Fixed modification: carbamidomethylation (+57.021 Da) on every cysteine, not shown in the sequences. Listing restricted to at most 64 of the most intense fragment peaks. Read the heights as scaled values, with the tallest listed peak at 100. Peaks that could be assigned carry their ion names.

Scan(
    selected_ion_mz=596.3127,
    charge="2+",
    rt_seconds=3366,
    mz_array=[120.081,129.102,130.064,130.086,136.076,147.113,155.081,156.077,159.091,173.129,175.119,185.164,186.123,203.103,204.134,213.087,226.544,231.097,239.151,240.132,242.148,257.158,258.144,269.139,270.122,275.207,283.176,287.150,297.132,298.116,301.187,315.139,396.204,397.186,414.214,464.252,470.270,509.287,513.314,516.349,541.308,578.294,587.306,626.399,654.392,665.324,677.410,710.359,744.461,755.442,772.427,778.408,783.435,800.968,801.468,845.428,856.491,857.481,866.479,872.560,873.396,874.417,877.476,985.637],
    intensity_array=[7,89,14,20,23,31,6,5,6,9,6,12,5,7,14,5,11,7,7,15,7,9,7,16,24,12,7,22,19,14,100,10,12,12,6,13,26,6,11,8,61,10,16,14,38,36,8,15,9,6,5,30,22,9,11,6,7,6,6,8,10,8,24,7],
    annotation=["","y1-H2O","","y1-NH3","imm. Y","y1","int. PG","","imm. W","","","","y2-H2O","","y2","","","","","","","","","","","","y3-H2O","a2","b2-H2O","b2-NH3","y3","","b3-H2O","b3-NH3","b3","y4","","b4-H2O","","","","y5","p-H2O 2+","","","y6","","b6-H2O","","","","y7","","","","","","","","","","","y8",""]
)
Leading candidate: QWVISNYPGK (almost certain, 99%)
PTMs: none
Molecular formula: C56H82N14O15
Theoretical neutral mass: 1190.6084 Da
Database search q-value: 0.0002
Protein match: Glycosidase (Ferpe_1425, H9UDA4)
Order not fixed by the main ion series: Q1-W2

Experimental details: The sample comes from Fervidobacterium pennivorans DSM 9078. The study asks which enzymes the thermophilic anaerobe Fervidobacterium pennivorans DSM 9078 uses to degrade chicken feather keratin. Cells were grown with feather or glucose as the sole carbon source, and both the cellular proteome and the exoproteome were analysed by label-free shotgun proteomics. Sample conditions: strain: DSM 9078; genome: CP003260. The proteins underwent trypsin digestion. Note that the instrument was Orbitrap Exploris 480.